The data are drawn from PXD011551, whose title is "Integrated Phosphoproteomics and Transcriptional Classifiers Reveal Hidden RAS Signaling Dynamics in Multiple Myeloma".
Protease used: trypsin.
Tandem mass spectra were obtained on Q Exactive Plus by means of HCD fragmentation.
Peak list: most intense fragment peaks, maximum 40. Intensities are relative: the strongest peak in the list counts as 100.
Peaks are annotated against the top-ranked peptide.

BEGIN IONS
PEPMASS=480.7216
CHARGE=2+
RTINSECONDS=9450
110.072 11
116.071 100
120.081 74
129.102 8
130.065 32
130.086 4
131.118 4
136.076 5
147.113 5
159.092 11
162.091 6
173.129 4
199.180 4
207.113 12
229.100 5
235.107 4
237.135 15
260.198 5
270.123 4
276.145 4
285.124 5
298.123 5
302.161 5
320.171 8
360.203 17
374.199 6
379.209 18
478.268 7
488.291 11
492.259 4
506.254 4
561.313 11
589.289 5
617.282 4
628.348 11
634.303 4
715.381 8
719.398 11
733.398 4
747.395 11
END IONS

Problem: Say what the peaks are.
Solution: immonium H 110.072 | y1 116.071 | immonium W 159.092 | b6-H3PO4²⁺ 374.199 | b3 379.209 | b4 478.268 | b5-H3PO4 561.313 | b6-H3PO4 747.395

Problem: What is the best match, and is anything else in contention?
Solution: IQHVT[Phospho]WP 99%

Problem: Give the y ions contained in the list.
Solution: y1.

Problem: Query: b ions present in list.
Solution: b3 and b4.

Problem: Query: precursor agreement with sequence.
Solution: Calc. m/z 480.7206, error +2.1 ppm.